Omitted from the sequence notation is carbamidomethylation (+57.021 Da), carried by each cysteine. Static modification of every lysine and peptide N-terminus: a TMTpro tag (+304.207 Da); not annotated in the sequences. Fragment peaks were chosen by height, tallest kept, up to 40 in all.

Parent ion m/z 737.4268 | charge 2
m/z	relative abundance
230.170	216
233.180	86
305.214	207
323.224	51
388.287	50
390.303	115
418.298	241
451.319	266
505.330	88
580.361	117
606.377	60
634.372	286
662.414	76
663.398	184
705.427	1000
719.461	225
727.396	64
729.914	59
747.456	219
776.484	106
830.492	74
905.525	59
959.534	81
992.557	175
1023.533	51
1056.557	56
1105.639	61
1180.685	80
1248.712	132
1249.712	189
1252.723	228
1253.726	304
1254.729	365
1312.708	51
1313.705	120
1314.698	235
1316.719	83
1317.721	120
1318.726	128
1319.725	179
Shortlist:
- LSEIM[Oxidation]EK, probability 0.98
Error: -1.0 ppm
Intensity explained: 57%
From protein: Adenylate kinase isoenzyme 1 (AK1, P00568)
Order not fixed by the main ion series: none
Explained peaks: y1 at 451.319, y2 at 580.361, y3 at 727.396, y6 at 1056.557, b1 at 418.298, b2 at 505.330, b3 at 634.372, b4 at 747.456, b6 at 1023.533, y3-64 at 663.398, y4-64 at 776.484, y5-64 at 905.525, y6-64 at 992.557, b5-64 at 830.492, b6-64 at 959.534, a1 at 390.303, a3 at 606.377, a4 at 719.461, precursor-64(2+) at 705.427, whole tag at 305.214

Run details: Sample organism: Homo sapiens. The proteins underwent trypsin digestion. Instrument: Orbitrap Exploris 480, HCD.